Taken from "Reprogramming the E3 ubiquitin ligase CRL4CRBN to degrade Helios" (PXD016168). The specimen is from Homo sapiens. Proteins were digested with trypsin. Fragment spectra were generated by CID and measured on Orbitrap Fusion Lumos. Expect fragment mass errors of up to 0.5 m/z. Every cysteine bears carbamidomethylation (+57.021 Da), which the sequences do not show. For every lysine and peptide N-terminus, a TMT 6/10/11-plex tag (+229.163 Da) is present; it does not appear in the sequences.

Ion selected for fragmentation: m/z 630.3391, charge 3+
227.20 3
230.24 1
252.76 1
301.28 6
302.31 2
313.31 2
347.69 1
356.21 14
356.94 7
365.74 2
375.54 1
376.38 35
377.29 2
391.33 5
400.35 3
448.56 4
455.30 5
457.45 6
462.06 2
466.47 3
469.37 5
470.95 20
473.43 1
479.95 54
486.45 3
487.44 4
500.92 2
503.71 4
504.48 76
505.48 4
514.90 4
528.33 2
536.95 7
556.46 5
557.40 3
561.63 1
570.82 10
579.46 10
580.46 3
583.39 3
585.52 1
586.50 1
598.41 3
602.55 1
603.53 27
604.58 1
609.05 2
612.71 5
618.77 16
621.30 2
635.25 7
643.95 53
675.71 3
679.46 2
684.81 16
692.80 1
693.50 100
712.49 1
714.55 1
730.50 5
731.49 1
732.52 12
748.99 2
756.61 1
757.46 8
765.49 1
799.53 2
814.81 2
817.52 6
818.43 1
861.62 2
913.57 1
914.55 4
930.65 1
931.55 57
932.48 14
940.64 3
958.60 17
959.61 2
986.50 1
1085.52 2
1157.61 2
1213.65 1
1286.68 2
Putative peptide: APASSSSNPEEVQK - high, 99%
Calculated mass: 1887.9944 Da
Intensity explained: 80%
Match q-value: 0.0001
Source protein: Kanadaptin (SLC4A1AP, Q9BWU0)
Protein positions: 35-48
Protein's organism: Homo sapiens
Ion assignments:
b12 2+	693.50
y2	504.48
b8	931.55
y6 2+	479.95
b11 2+	643.95
y1	376.38
y3	603.53
y6-H2O 2+	470.95
y6	958.60
b12-H2O 2+ or b12-NH3 2+	684.81
b8 isotope	932.48
y4	732.52
b10 2+	579.46
b13 2+	757.46
y7 2+	536.95
b7	817.52
b1	301.28
b8-H2O 2+	457.45
b4	556.46
b3	469.37
b6	730.50
b9 2+	514.90
y2-NH3	487.44
b8-NH3	914.55
y2 isotope	505.48
b7-H2O 2+	400.35
y6-H2O	940.64
b8 2+	466.47
y2-H2O	486.45
b11	1286.68
y5	861.62
b10	1157.61
y6 isotope	959.61
y1 isotope	377.29
b7 isotope	818.43
b6 isotope	731.49
y3 isotope	604.58